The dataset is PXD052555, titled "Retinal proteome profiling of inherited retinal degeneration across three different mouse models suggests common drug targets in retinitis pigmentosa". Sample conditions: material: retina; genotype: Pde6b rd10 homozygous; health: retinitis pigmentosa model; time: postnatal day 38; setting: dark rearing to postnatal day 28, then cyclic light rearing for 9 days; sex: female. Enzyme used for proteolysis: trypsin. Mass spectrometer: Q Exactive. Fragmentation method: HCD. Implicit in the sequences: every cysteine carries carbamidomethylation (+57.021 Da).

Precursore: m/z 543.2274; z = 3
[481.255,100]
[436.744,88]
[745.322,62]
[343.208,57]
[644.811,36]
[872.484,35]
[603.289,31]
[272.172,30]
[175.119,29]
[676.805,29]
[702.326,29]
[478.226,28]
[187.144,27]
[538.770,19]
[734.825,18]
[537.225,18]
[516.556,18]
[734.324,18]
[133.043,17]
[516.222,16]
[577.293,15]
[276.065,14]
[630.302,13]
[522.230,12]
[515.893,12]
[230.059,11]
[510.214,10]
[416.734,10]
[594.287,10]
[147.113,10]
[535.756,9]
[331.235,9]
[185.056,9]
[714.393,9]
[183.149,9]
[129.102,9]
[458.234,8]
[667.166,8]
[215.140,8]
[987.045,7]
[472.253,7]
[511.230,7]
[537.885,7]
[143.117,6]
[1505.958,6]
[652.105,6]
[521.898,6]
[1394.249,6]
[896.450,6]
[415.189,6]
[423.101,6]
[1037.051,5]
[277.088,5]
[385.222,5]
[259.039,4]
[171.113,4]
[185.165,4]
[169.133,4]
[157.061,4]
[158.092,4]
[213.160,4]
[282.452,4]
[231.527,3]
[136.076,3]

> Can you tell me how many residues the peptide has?
Its length is 13 residues.

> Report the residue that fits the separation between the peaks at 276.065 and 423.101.
Gap 147.036: methionine (M) with oxidation, residue mass 147.035.

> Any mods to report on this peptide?
Yes, it is modified: oxidation on M3.

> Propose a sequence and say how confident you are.
CDM(ox)EDERVVSSER
Est. probability: 0.99

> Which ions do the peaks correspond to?
481.255 → y8 2+
644.811 → y11-CH4SO 2+
603.289 → y10 2+
175.119 → y1
676.805 → y11 2+
702.326 → y12-CH4SO 2+
478.226 → y4
538.770 → y9 2+
734.825 → y12 2+ 13C
537.225 → precursor-H2O 3+
734.324 → y12 2+
133.043 → a1
577.293 → y5
276.065 → b2
416.734 → y7 2+
594.287 → y10-H2O 2+
667.166 → b5
472.253 → y8-H2O 2+
521.898 → precursor-CH4SO 3+
423.101 → b3
158.092 → y1-NH3